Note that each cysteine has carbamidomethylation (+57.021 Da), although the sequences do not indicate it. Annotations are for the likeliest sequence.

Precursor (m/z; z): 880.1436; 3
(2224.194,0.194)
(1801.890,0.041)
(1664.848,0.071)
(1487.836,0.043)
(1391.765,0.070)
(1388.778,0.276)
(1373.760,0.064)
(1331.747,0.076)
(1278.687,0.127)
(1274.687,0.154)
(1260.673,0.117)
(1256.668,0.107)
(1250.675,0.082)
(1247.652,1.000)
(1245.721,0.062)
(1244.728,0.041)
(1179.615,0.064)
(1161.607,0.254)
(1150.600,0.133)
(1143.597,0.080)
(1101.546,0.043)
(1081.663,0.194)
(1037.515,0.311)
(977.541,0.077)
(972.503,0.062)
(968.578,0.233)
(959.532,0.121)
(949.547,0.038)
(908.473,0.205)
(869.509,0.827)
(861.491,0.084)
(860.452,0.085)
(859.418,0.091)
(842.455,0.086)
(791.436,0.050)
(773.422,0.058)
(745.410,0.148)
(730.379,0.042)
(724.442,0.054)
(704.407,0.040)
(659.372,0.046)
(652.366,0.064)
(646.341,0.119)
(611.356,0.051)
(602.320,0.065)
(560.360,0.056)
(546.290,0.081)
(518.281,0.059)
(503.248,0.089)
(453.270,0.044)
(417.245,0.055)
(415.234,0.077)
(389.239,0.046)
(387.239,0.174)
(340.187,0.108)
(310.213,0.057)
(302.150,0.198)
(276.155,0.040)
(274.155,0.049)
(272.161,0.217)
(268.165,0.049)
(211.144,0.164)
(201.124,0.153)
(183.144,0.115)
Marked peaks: 276.155 = y2, 389.239 = y3, 518.281 = y4, 646.341 = y5, 745.410 = y6, 908.473 = y7, 1037.515 = y8, 1150.600 = y9, 1247.652 = y10, 1664.848 = y15, 1801.890 = y16, 2224.194 = y20, 211.144 = b2, 268.165 = b3, 415.234 = b4, 724.442 = b7, 1391.765 = b14, 1274.687 = b13-H2O, 1373.760 = b14-H2O, 387.239 = a4, 302.150 = internal-PGF, 310.213 = internal-PIV, 340.187 = internal-PIE, 503.248 = internal-PIEY, 602.320 = internal-PIEYV, 611.356 = internal-PGFPIV, 730.379 = internal-PIEYVQ
Shortlist:
1) IPGFPIVLHGSSSVPIEYVQEIEK | very high, 99%
Modifications: none | Formula: C123H192N28O36 | Bond coverage: 15 of 23 | Order not fixed by the main ion series: I1-P2, P5-V7, G10-V14, E23-K24

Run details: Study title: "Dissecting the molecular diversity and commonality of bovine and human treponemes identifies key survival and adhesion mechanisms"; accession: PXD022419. Recorded for this sample: organism: Treponema phagedenis; material: cell pellet. The proteins underwent trypsin digestion. Instrument for these spectra: Q Exactive.